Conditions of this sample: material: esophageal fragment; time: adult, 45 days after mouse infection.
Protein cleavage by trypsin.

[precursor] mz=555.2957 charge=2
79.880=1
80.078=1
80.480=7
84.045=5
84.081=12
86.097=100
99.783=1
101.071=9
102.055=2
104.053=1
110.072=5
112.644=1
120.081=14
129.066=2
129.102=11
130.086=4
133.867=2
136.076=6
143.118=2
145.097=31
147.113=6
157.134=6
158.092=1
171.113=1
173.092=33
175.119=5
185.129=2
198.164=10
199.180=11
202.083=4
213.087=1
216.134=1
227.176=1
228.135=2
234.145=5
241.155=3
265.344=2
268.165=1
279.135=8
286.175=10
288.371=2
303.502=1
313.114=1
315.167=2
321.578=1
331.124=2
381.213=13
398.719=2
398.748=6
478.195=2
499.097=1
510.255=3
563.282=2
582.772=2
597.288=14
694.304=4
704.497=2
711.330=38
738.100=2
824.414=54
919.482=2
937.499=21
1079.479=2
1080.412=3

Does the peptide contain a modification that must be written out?
No, there is none to report.

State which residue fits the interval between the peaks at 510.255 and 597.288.
The gap is 87.033, which matches serine (S), residue mass 87.032.

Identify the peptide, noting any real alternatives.
TAIINSEFSK
Est. probability: 99%

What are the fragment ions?
84.045 (immonium E-H2O), 84.081 (immonium K-NH3), 86.097 (immonium L/I), 102.055 (immonium E), 120.081 (immonium F), 129.102 (y1-H2O), 130.086 (y1-NH3), 145.097 (a2), 147.113 (y1), 157.134 (int AI-CO), 173.092 (b2), 185.129 (int AI), 199.180 (int II-CO), 202.083 (int NS), 216.134 (y2-H2O), 227.176 (int II), 228.135 (int IN), 234.145 (y2), 268.165 (b3-H2O), 286.175 (b3), 313.114 (int NSE-H2O), 315.167 (int INS), 331.124 (int NSE), 381.213 (y3), 478.195 (int NSEF), 510.255 (y4), 597.288 (y5), 694.304 (y6-NH3), 711.330 (y6), 824.414 (y7), 919.482 (y8-H2O), 937.499 (y8)

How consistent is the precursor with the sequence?
That is an error of +0.4 ppm, since the calculated m/z is 555.2955.

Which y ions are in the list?
y1, y2, y3, y4, y5, y6, y7 and y8.

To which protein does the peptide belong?
Pcd6 interacting protein-related (A0A3Q0KIV8), residues 347 to 356.